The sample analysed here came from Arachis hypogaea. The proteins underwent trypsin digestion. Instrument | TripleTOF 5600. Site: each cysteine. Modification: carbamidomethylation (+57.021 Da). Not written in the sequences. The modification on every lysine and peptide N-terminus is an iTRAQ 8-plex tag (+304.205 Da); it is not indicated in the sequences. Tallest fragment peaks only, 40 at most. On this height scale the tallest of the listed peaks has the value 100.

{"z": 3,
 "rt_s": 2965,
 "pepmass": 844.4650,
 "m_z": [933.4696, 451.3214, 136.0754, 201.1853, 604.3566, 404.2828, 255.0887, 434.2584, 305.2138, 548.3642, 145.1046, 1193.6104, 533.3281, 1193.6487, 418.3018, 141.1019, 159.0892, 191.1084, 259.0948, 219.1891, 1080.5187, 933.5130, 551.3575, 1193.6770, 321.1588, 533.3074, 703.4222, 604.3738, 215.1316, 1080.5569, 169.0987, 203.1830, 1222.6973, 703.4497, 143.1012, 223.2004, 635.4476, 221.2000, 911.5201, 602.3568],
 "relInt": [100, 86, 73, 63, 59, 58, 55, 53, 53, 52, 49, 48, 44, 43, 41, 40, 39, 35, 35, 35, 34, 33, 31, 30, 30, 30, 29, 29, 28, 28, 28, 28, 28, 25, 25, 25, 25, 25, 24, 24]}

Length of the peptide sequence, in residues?
A total of 18 residues.

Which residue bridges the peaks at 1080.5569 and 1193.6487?
Observed 113.0918, residue mass 113.0841, matched to leucine or isoleucine (L/I).

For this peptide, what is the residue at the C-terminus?
K = lysine.

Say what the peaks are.
451.3214 -> y1 +K | 635.4476 -> y3 +AI | 434.2584 -> b1 +E | 533.3281 -> b2 +V | 604.3566 -> b3 +A | 703.4222 -> b4 +V | 933.4696 -> b6 +N[+0.9840]D | 1080.5569 -> b7 +F | 1193.6487 -> b8 +L | 533.3074 -> y7-H2O^2 | 305.2138 -> cleaved tag

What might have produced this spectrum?
EVAVN[+0.9840]DFLPASTAFEAIK
Chance of being right: 95%

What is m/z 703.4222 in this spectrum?
The annotation at m/z 703.4222 is b4, which stands for the first 4 residues (EVAV), charge 1+.